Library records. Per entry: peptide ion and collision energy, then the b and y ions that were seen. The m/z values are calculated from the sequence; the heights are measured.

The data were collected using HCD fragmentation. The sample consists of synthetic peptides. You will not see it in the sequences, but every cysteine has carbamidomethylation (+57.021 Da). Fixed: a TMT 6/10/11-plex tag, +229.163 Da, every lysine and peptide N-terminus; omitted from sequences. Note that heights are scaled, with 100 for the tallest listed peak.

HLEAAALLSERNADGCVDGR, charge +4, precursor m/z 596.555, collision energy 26
232.1404 17 y(2)
240.6602 2 b(2)^2+
303.6368 2 y(5)^2+
305.1815 23 b(3)^2+
340.7001 59 b(4)^2+
347.1674 5 y(3)
367.2291 10 b(1)
376.2186 79 b(5)^2+
411.7372 82 b(6)^2+
446.2358 7 y(4)
468.2792 25 b(7)^2+
480.3132 5 b(2)
483.5564 3 y(13)^3+
512.2895 1 b(12)^3+
521.2511 4 y(14)^3+
524.8213 5 b(8)^2+
560.2516 4 y(10)^2+
568.3373 3 b(9)^2+
574.3109 1 b(14)^3+
593.3180 1 b(15)^3+
606.2664 2 y(5)
609.3558 9 b(3)
624.7729 15 y(11)^2+
663.2879 13 y(6)
668.2889 97 y(12)^2+
680.3929 8 b(4)
724.8310 100 y(13)^2+
751.4300 12 b(5)
767.9306 2 b(12)^2+
778.3148 3 y(7)
781.3730 50 y(14)^2+
803.4492 2 b(13)^2+
816.8915 35 y(15)^2+
822.4671 25 b(6)
852.4101 14 y(16)^2+
860.9626 3 b(14)^2+
887.9286 15 y(17)^2+
889.4733 3 b(15)^2+
935.5512 8 b(7)
952.4500 1 y(18)^2+
969.4886 3 b(16)^2+

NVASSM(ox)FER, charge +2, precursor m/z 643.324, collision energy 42
175.1190 100 y(1)
304.1616 9 y(2)
344.2131 72 b(1)
443.2816 48 b(2)
451.2299 14 y(3)
514.3187 46 b(3)
601.3507 30 b(4)
688.3827 36 b(5)
835.4181 4 b(6)
843.3665 1 y(7)

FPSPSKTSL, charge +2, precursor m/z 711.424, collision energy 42
219.1339 1 y(2)
377.2386 100 b(1)
431.2658 6 y(6)^2+
474.2914 6 b(2)
474.7818 1 y(7)^2+
523.3082 2 y(8)^2+
551.8367 5 b(6)^2+
561.3234 15 b(3)
602.3605 3 b(7)^2+
645.8765 2 b(8)^2+
677.4395 9 y(4)
745.4082 3 b(5)
764.4716 7 y(5)
861.5243 42 y(6)
948.5563 12 y(7)
1045.6091 45 y(8)

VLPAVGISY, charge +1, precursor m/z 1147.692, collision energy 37
269.1132 5 y(2)
329.2386 100 b(1)
442.3227 79 b(2)
539.3754 11 b(3)
610.4125 37 b(4)
706.3770 2 y(7)
709.4810 12 b(5)
766.5024 20 b(6)
879.5865 3 b(7)

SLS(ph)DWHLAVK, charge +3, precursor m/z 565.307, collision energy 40
317.2022 11 b(1)
376.2757 56 y(1)
398.7657 9 y(5)^2+
430.2863 12 b(2)
475.3441 45 y(2)
491.8054 4 y(6)^2+
518.2286 3 b(6)^2+
546.3813 100 y(3)
659.4653 63 y(4)
712.3116 5 b(4)
796.5242 3 y(5)
898.3909 2 b(5)

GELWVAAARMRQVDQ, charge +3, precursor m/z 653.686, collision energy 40
147.0764 16 y(1)
262.1034 11 y(2)
287.1917 6 b(1)
416.2343 49 b(2)
529.3184 100 b(3)
573.2958 2 y(10)^2+
592.3429 7 b(9)^2+
645.3315 4 y(5)
657.8632 2 b(10)^2+
715.3976 94 b(4)
715.8697 4 y(12)^2+
735.9137 7 b(11)^2+
772.4117 7 y(13)^2+
776.3719 7 y(6)
814.4661 21 b(5)
836.9330 4 y(14)^2+
885.5032 11 b(6)
956.5403 4 b(7)
1027.5774 2 b(8)

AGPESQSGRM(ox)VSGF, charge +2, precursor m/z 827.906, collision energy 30
166.0863 12 y(1)
223.1077 9 y(2)
301.2073 100 b(1)
310.1397 14 y(3)
358.2288 54 b(2)
409.2082 4 y(4)
455.2816 3 b(3)
550.2883 54 b(9)^2+
556.2436 4 y(5)
584.3242 76 b(4)
623.8060 14 b(10)^2+
671.3562 17 b(5)
673.3402 20 b(11)^2+
677.8065 5 y(13)^2+
712.3447 2 y(6)
716.8563 25 b(12)^2+
745.3669 21 b(13)^2+
769.3661 5 y(7)
799.4147 39 b(6)
856.3982 11 y(8)
886.4468 20 b(7)
943.4683 11 b(8)
984.4567 5 y(9)
1071.4888 27 y(10)
1099.5693 4 b(9)
1297.5841 16 y(12)
1354.6056 34 y(13)
1432.7052 23 b(12)

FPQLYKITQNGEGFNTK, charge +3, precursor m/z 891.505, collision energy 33
376.2757 61 y(1)
377.2386 100 b(1)
474.2914 10 b(2)
477.3234 28 y(2)
591.3663 24 y(3)
602.3500 25 b(3)
618.3813 22 b(6)^2+
674.9233 8 b(7)^2+
715.4340 18 b(4)
725.4471 5 b(8)^2+
738.4348 10 y(4)
789.4764 4 b(9)^2+
795.4562 35 y(5)
846.4979 8 b(10)^2+
875.0086 3 b(11)^2+
878.4974 13 b(5)
898.0093 6 y(12)^2+
924.4988 8 y(6)
939.5299 3 b(12)^2+
979.5410 6 y(13)^2+
981.5203 23 y(7)
1036.0830 4 y(14)^2+
1095.5632 17 y(8)
1148.6387 20 y(16)^2+
1149.1201 20 b(16)^2+
1223.6218 9 y(9)
1324.6694 20 y(10)
1348.8394 4 b(7)
1437.7535 12 y(11)

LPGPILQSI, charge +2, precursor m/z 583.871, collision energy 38
132.1019 14 y(1)
219.1339 24 y(2)
343.2543 60 b(1)
347.1925 4 y(3)
440.3070 3 b(2)
497.3285 87 b(3)
594.3813 4 b(4)
707.4653 100 b(5)
820.5494 33 b(6)
824.4876 1 y(8)
948.6080 6 b(7)

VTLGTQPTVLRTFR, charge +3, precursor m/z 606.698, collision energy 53
175.1190 62 y(1)
322.1874 11 y(2)
329.2386 85 b(1)
396.2480 2 y(6)^2+
423.2350 13 y(3)
430.2863 100 b(2)
495.2982 1 y(8)^2+
543.3704 27 b(3)
600.3918 39 b(4)
692.4202 1 y(5)
701.4395 5 b(5)
829.4981 2 b(6)

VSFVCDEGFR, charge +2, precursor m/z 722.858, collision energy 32
175.1190 43 y(1)
329.2386 40 b(1)
379.2088 35 y(3)
416.2707 16 b(2)
508.2514 100 y(4)
563.3391 24 b(3)
662.4075 25 b(4)
783.3090 7 y(6)
822.4381 8 b(5)
882.3774 10 y(7)
937.4651 80 b(6)
1029.4458 13 y(8)
1066.5077 20 b(7)
1116.4779 52 y(9)

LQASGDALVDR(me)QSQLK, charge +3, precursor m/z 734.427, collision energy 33
343.2543 41 b(1)
376.2757 27 y(1)
416.7581 1 y(5)^2+
471.3128 23 b(2)
489.3598 15 y(2)
501.8165 100 y(6)^2+
542.3500 11 b(3)
559.3300 4 y(7)^2+
608.8642 2 y(8)^2+
617.4184 8 y(3)
629.3820 6 b(4)
665.4062 3 y(9)^2+
685.3855 7 b(11)^2+
686.4034 4 b(5)
700.9248 95 y(10)^2+
704.4504 19 y(4)
758.4382 3 y(11)^2+
786.9490 5 y(12)^2+
792.9308 2 b(13)^2+
801.4304 42 b(6)
830.4650 13 y(13)^2+
832.5090 10 y(5)
856.9601 4 b(14)^2+
865.9836 14 y(14)^2+
872.4675 10 b(7)
913.5021 5 b(15)^2+
930.0128 23 y(15)^2+
985.5516 9 b(8)
1084.6200 4 b(9)
1199.6470 16 b(10)